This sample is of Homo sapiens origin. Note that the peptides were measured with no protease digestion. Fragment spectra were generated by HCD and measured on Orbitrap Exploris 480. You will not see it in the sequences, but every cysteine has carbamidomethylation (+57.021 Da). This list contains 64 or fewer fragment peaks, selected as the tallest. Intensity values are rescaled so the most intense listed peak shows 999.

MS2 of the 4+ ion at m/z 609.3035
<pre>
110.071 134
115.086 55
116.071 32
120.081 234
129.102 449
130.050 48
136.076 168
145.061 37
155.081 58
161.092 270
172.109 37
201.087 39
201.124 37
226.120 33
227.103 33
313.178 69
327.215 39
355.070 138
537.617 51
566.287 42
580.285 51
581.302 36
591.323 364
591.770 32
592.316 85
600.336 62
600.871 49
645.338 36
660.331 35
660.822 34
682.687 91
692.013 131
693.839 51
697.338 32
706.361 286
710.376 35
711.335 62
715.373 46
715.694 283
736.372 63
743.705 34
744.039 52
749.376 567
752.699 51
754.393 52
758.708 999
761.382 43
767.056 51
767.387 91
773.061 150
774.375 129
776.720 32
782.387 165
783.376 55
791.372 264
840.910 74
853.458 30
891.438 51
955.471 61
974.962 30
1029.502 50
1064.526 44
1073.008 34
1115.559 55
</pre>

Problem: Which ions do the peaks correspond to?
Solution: 120.081 -> imm. F; 136.076 -> imm. Y; 161.092 -> y2; 201.087 -> AE internal; 201.124 -> TV internal; 327.215 -> b3; 660.331 -> y12²⁺; 692.013 -> b17³⁺; 693.839 -> b11²⁺; 715.694 -> b18³⁺; 736.372 -> b6-H2O; 754.393 -> b6; 758.708 -> b19³⁺; 774.375 -> y20³⁺; 782.387 -> b20³⁺; 791.372 -> y14²⁺; 840.910 -> y15²⁺; 853.458 -> b7; 891.438 -> y16²⁺; 955.471 -> b16-NH3²⁺; 1064.526 -> b18-NH3²⁺; 1115.559 -> b9

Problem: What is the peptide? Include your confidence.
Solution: IGRYYTVFDRDNNRVGFAEAA
Estimated probability: 99%

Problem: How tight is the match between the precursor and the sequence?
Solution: The m/z calculates to 609.3029, so the error is +1.0 ppm.

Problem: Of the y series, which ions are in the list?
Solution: y2, y12, y14, y15, y16 and y20.

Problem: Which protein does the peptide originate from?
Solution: Cathepsin D (CTSD, P07339), residues 390 to 410.